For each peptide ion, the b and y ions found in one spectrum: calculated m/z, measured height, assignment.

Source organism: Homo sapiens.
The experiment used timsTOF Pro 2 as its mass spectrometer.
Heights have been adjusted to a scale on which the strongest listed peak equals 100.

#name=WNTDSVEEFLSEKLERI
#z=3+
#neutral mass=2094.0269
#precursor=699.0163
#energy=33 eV
Mass  Abund %  annotation
417.25  25.9  y3
517.20  29.2  b4
530.33  13.5  y4
567.83  58.4  y9(2+)
658.42  59.6  y5
746.41  50.6  y12(2+)
787.47  51.7  y6
789.92  100.0  y13(2+)
847.44  11.2  y14(2+)
874.50  11.2  y7
954.98  27.0  y16(2+)
1263.69  14.6  y10
END

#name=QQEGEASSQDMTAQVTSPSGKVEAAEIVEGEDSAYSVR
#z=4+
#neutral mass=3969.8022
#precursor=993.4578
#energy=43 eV
Mass  Abund %  annotation
274.19  10.6  y2
361.22  57.7  y3
386.17  22.1  b3
524.28  67.3  y4
556.75  13.5  y10(2+)
572.23  27.9  b5
595.32  19.2  y5
606.28  62.5  y11(2+)
643.27  10.6  b6
682.35  50.0  y6
730.30  61.5  b7
797.38  44.2  y7
798.38  24.0  y15(2+)
817.33  34.6  b8
926.42  60.6  y8
945.39  20.2  b9
983.44  100.0  y9
1097.04  23.1  y21(2+)
1112.49  39.4  y10
1188.53  54.8  b23(2+)
1191.08  11.5  y23(2+)
1191.46  9.6  b11
1211.55  26.0  y11
1224.05  24.0  b24(2+)
1240.61  20.2  y24(2+)
1259.57  9.6  b25(2+)
1292.51  11.5  b12
1324.09  25.0  b26(2+)
1324.64  9.6  y12
1340.16  10.6  y26(2+)
1363.54  54.8  b13
1380.64  22.1  b27(2+)
1430.17  23.1  b28(2+)
1491.60  13.5  b14
END

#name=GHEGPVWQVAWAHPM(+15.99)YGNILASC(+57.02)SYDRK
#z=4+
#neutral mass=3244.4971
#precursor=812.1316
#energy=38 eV
Mass  Abund %  annotation
303.21  55.4  y2
324.13  60.9  b3
334.67  92.4  y5(2+)
381.15  25.0  b4
414.69  66.3  y6(2+)
418.24  32.6  y3
458.20  48.9  y7(2+)
478.20  25.0  b5
493.72  100.0  y8(2+)
495.74  82.6  b9(2+)
531.26  45.7  b10(2+)
550.26  27.2  y9(2+)
577.27  58.7  b6
581.30  28.3  y4
668.34  45.7  y5
728.35  22.8  b13(2+)
763.35  26.1  b7
828.37  15.2  y6
891.41  39.1  b8
895.91  38.0  y15(2+)
915.40  38.0  y7
986.44  26.1  y8
990.48  12.0  b9
999.96  48.9  y17(2+)
1017.46  10.9  b18(2+)
1074.00  43.5  b19(2+)
1099.52  13.0  y9
1130.54  48.9  b20(2+)
1166.06  30.4  b21(2+)
1178.05  31.5  y20(2+)
1242.08  26.1  y21(2+)
1318.63  27.2  b12
1455.69  70.7  b13
END

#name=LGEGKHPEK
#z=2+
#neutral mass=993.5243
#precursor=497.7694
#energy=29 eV
Mass  Abund %  annotation
373.21  65.7  y3
485.27  77.6  b5
622.33  31.3  b6
695.38  35.8  y6
719.38  37.3  b7
848.43  40.3  b8
881.45  100.0  y8
END

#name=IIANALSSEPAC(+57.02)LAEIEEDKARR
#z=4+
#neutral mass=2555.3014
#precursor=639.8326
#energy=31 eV
Mass  Abund %  annotation
387.71  46.9  y6(2+)
412.26  15.6  b4
452.24  95.3  y7(2+)
483.29  93.8  b5
508.78  81.2  y8(2+)
530.35  43.8  y4
573.30  60.9  y9(2+)
596.38  57.8  b6
608.82  87.5  y10(2+)
665.36  100.0  y11(2+)
745.38  76.6  y12(2+)
774.42  20.3  y6
780.89  95.3  y13(2+)
829.42  85.9  y14(2+)
893.94  34.4  y15(2+)
899.48  40.6  b9
937.46  15.6  y16(2+)
980.97  18.8  y17(2+)
1037.52  59.4  y18(2+)
END

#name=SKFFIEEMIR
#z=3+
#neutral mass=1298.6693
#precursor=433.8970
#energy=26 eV
Mass  Abund %  annotation
363.20  77.4  b3
419.24  100.0  y3
548.29  71.8  y4
623.36  35.2  b5
677.33  15.5  y5
790.41  50.7  y6
END

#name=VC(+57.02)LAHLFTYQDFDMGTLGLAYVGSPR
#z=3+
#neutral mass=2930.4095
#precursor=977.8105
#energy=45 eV
Mass  Abund %  annotation
272.17  58.9  y2
359.20  86.3  y3
416.23  79.4  y4
444.23  89.1  b4
515.29  54.8  y5
581.29  30.1  b5
617.31  30.1  b10(2+)
674.82  80.8  b11(2+)
678.36  100.0  y6
694.37  78.1  b6
749.39  64.4  y7
841.44  32.9  b7
862.48  89.1  y8
899.90  30.1  b15(2+)
919.50  75.3  y9
942.49  37.0  b8
1032.58  31.5  y10
1105.55  52.1  b9
1190.65  16.4  y12
1209.07  75.3  b21(2+)
1321.69  45.2  y13
1348.64  30.1  b11
1610.73  16.4  b13
END

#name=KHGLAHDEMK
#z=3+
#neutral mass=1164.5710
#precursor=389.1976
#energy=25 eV
Mass  Abund %  annotation
266.16  17.7  b2
278.15  39.2  y2
365.66  43.1  y6(2+)
407.20  35.4  y3
422.21  20.0  y7(2+)
450.72  30.8  y8(2+)
507.30  20.0  b5
510.24  11.5  b9(2+)
519.25  100.0  y9(2+)
522.22  33.1  y4
659.28  38.5  y5
730.32  34.6  y6
843.40  8.5  y7
900.42  16.1  y8
END

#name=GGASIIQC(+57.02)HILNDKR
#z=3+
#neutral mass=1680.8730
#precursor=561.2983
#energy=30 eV
Mass  Abund %  annotation
273.12  66.9  b4
303.21  63.0  y2
528.27  44.1  y8(2+)
532.28  39.4  y4
592.30  37.0  y9(2+)
645.37  17.3  y5
648.85  30.7  y10(2+)
705.39  100.0  y11(2+)
748.90  15.7  y12(2+)
758.45  44.1  y6
784.42  11.8  y13(2+)
895.51  15.7  y7
1055.54  9.4  y8
1183.60  7.9  y9
END

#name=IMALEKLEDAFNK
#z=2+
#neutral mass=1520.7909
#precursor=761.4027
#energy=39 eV
Mass  Abund %  annotation
245.13  40.7  b2
261.16  26.7  y2
316.17  29.1  b3
408.22  29.1  y3
429.25  100.0  b4
479.26  24.4  y4
558.30  70.9  b5
594.29  46.5  y5
686.39  25.6  b6
723.33  27.9  y6
799.47  31.4  b7
836.41  32.6  y7
928.52  12.8  b8
964.51  25.6  y8
1093.55  12.8  y9
1114.58  80.2  b10
1261.65  11.6  b11
1277.67  24.4  y11
1408.71  31.4  y12
END